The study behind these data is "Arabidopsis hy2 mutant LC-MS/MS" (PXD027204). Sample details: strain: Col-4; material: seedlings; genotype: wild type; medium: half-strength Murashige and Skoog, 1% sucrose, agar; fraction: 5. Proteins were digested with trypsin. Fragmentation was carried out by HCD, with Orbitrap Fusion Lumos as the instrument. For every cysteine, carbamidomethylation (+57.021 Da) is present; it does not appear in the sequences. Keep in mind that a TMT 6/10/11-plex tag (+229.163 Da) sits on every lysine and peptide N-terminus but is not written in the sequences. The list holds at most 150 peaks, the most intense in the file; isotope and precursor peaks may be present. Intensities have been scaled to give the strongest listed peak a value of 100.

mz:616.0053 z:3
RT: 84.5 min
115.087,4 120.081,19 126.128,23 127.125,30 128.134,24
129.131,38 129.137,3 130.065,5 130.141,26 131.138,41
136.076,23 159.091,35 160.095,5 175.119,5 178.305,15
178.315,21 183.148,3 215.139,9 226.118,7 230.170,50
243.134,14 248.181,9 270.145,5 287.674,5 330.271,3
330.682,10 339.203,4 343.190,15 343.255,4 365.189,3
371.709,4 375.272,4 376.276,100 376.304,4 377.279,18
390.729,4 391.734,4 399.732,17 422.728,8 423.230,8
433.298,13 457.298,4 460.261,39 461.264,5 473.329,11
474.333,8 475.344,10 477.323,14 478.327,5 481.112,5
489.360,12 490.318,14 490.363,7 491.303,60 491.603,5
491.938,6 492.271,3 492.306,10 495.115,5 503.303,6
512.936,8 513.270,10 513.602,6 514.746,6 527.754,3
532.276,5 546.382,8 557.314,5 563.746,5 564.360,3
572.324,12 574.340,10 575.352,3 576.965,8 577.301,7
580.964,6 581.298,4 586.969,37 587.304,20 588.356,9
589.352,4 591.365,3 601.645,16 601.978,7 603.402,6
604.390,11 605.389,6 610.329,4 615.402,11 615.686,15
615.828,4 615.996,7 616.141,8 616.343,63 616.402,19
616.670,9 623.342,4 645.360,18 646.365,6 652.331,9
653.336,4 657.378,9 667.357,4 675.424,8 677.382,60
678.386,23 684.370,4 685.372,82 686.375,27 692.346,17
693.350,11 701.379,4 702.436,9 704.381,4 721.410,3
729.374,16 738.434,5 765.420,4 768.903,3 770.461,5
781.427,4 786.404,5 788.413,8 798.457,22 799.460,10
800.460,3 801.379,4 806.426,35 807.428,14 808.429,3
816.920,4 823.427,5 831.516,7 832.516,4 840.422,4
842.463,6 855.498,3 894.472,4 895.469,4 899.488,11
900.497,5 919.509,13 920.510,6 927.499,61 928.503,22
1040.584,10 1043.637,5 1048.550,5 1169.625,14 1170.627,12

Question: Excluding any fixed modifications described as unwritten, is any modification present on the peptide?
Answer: The answer is no.

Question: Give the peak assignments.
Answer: 376.28 y1, 685.37 b4, 927.50 b6, 677.38 y3, 491.30 y2, 230.17 tag ion, 131.14 reporter, 460.26 b2, 129.13 reporter, 159.09 immonium W, 806.43 y4, 127.13 reporter, 686.38 b4 isotope, 130.14 reporter, 128.13 reporter, 678.39 y3 isotope, 126.13 reporter, 928.50 b6 isotope, 798.46 b5, 377.28 y1 isotope, 807.43 y4 isotope, 243.13 int. LE, 1169.63 b8, 919.51 y5, 1170.63 b8 isotope, 330.68 y3-NH3++, 1040.58 b7, 799.46 b5 isotope, 657.38 a4, 215.14 int. LE-CO, 788.41 y4-H2O, 226.12 int. PQ, 920.51 y5 isotope, 770.46 a5, 461.26 b2 isotope, 160.10 immonium W isotope, 557.31 b3, 1048.55 y6, 781.43 b5-NH3, 339.20 int. PQL, 667.36 b4-H2O, 610.33 precursor-NH3+++, 808.43 y4 2nd isotope, 800.46 b5 2nd isotope, 129.14 reporter

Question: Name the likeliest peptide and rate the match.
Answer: TEPQLELEWDK 0.99

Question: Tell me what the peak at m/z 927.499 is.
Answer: The signal at m/z 927.499 corresponds to b6, namely the first 6 residues (TEPQLE), charge 1+.

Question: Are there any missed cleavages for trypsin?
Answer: No.

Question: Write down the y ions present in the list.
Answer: y1, y2, y3, y4, y5 and y6.

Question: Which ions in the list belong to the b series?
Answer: b2, b3, b4, b5, b6, b7 and b8.